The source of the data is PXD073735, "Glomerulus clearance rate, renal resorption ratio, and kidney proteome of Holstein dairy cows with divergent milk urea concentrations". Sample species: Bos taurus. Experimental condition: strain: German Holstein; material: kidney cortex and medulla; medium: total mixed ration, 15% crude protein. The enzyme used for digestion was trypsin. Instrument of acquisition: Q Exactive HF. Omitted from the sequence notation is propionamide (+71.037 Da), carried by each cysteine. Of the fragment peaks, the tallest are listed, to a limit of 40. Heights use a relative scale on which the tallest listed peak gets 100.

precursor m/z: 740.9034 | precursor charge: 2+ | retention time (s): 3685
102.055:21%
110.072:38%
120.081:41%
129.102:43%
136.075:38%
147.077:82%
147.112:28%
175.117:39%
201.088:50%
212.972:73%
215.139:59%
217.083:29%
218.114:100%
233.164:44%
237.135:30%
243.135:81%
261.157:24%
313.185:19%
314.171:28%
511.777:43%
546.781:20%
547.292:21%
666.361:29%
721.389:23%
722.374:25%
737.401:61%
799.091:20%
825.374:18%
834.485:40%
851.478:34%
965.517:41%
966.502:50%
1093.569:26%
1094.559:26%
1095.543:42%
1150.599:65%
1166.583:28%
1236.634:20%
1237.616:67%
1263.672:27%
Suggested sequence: HVTVIGGGLMGAGIAQ (99%)
Precursor mass error: +3.7 ppm
Matched intensity: 40%
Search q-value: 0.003
Precursor neutral mass: 1479.792 Da
Fragment annotation: 110.072 imm. H | 147.077 y1 | 201.088 y2-NH3 | 218.114 y2 | 237.135 b2 | 313.185 y3-H2O | 314.171 y3-NH3 | 511.777 b11++ | 547.292 b12++ | 721.389 b8 | 834.485 b9 | 965.517 b10 | 1093.569 b12 | 1150.599 b13 | 1263.672 b14